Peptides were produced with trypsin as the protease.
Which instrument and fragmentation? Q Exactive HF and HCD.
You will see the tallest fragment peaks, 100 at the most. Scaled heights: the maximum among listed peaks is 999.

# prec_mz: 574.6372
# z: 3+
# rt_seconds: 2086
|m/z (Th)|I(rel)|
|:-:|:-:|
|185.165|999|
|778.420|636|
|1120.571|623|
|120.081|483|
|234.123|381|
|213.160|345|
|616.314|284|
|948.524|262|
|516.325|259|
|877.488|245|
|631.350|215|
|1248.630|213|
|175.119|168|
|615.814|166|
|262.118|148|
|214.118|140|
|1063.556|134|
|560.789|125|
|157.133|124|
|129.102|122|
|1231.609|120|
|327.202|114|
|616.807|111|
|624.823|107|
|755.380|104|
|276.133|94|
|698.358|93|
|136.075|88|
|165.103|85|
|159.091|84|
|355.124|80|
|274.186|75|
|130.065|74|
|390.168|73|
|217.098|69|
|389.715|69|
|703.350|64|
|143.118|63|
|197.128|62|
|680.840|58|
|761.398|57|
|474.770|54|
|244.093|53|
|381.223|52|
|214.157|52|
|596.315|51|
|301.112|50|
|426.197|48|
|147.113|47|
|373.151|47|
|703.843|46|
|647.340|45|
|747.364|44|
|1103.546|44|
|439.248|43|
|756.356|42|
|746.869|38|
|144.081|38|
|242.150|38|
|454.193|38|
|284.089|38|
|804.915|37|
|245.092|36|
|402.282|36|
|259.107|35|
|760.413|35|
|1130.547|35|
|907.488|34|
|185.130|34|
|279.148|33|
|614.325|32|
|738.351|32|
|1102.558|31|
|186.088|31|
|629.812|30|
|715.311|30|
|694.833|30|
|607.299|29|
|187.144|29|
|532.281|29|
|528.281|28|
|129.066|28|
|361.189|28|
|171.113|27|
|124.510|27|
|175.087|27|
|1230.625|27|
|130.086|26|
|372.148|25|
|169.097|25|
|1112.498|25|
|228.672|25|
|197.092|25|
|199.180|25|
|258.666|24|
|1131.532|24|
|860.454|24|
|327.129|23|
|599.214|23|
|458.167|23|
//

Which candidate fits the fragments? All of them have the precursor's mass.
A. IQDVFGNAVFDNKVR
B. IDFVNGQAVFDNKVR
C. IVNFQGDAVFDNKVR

C, that is, IVNFQGDAVFDNKVR.

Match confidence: 0.99
Peak labels: F immonium (120.081) | int(AV-CO) (143.118) | int(AV) (171.113) | y1 (175.119) | a2 (185.165) | int(QG) (186.088) | b2 (213.160) | int(VN) (214.118) | int(NF-CO) (234.123) | int(GDA) (244.093) | y4^2+ (258.666) | int(NF) (262.118) | y2 (274.186) | int(FQ) (276.133) | int(QGD) (301.112) | b3 (327.202) | int(VNF) (361.189) | y6^2+ (389.715) | y3 (402.282) | y7^2+ (439.248) | y8^2+ (474.770) | y4 (516.325) | y9^2+ (532.281) | y10^2+ (560.789) | y5-NH3 (614.325) | y11-H2O^2+ (615.814) | y11-NH3^2+ (616.314) | y11^2+ (624.823) | y5 (631.350) | y12^2+ (698.358) | y13-NH3^2+ (746.869) | y13-NH3^2+ M+1 (747.364) | y13^2+ (755.380) | b7-H2O (756.356) | y6-H2O (760.413) | y6-NH3 (761.398) | y6 (778.420) | y14^2+ (804.915) | y7-NH3 (860.454) | y7 (877.488) | y8 (948.524) | y9 (1063.556) | y10-H2O (1102.558) | y10-NH3 (1103.546) | y10 (1120.571) | y11-H2O (1230.625) | y11-NH3 (1231.609) | y11 (1248.630)